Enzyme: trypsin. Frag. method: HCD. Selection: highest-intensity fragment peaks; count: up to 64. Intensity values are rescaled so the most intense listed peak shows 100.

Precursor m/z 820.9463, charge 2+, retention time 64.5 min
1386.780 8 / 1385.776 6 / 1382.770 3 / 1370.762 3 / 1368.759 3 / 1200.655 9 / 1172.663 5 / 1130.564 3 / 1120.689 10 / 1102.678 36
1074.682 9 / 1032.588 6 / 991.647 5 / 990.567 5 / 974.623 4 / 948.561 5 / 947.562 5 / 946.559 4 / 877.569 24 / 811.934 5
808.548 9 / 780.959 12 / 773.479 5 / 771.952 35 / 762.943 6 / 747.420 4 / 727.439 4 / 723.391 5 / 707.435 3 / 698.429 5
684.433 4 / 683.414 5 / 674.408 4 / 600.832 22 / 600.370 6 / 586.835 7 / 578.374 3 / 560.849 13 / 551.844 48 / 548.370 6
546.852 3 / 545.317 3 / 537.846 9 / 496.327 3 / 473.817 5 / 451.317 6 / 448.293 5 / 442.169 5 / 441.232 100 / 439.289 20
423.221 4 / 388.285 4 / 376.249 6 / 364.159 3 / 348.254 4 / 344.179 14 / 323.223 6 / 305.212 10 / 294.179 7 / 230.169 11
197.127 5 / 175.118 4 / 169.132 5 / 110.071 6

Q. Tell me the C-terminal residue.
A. Glutamate, symbol E.

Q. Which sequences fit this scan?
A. [TMTpro]-AK[TMTpro]S[Phospho]PQPPVE (near certain, 99%)

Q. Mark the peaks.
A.
mz,ion
169.132,int(PV-CO)
197.127,int(PV)
294.179,int(PPV)
305.212,cleaved tag
344.179,y3
348.254,a1
376.249,b1
423.221,y4-H2O
441.232,y4
551.844,b5-H3PO4^2
600.370,b6-H3PO4^2
600.832,b5^2
698.429,b8-H3PO4^2
747.420,b8^2
771.952,p-H3PO4^2
808.548,b2
811.934,p-H2O^2
877.569,b3-H3PO4
974.623,b4-H3PO4
1102.678,b5-H3PO4
1172.663,a5
1200.655,b5